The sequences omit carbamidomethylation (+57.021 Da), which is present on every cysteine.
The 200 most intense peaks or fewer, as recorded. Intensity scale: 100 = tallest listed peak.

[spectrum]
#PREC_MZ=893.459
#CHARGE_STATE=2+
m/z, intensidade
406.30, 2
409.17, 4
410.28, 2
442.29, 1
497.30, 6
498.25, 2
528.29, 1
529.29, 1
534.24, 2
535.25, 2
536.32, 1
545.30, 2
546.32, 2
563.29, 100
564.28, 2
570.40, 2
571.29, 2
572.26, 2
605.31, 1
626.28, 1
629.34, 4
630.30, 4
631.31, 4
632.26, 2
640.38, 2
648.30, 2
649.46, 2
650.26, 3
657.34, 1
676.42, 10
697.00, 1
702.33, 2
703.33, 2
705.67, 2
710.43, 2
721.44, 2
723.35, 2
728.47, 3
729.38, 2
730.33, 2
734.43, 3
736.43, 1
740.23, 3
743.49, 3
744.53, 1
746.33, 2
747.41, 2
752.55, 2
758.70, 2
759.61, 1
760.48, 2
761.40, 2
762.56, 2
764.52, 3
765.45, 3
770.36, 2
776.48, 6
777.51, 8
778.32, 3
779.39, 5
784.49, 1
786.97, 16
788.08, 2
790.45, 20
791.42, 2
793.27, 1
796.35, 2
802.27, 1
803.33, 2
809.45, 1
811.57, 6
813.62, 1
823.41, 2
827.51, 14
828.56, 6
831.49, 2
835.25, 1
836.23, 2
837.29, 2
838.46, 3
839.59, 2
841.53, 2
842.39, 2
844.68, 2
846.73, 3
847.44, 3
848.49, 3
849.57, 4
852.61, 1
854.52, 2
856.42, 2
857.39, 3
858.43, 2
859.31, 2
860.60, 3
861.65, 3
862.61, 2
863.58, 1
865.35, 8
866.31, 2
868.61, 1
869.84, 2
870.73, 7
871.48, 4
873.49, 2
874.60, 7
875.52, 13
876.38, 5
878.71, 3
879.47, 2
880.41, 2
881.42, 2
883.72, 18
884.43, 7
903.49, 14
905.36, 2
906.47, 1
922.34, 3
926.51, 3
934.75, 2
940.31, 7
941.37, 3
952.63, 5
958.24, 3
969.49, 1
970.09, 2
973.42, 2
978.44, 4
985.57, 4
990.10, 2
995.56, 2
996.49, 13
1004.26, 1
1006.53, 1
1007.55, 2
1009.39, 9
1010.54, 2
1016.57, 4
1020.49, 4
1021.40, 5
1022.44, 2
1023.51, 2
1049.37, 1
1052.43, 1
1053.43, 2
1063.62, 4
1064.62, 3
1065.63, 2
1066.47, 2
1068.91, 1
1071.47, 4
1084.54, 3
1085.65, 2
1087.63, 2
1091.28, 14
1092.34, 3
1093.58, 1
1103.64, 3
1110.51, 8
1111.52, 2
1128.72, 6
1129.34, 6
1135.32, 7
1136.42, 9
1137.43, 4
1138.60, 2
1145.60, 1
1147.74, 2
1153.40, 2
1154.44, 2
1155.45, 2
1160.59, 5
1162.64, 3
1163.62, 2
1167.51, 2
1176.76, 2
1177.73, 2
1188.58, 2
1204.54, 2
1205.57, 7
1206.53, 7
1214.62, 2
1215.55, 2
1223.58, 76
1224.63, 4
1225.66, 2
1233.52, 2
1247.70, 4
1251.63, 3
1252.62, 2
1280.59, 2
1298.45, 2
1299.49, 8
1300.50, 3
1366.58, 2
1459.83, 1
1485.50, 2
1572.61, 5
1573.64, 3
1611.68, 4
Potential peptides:
1. DIFYSGSLINIPQYR (prob. 99%)
Modifications: none | Elemental formula: C83H124N20O24 | Cleavages seen: 8 of 14 | Stretches of unproven order: D1-Y4, P12-R15
Fragment matches: 563.29 is y4; 564.28 is y4 13C; 676.42 is y5; 770.36 is b7; 790.45 is y6; 791.42 is y6 13C; 865.35 is b8-H2O; 866.31 is b8-H2O 13C; 903.49 is y7; 978.44 is b9-H2O; 996.49 is b9; 1016.57 is y8; 1103.64 is y9; 1110.51 is b10; 1111.52 is b10 13C; 1160.59 is y10; 1205.57 is b11-H2O; 1223.58 is b11; 1224.63 is b11 13C; 1247.70 is y11

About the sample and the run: This sample is of Magallana gigas origin. Sample details: material: gill mitochondria; extract: phosphoprotein-enriched mitochondrial proteins. The digestion used trypsin. The fragment scans are low resolution (about ±0.5 m/z).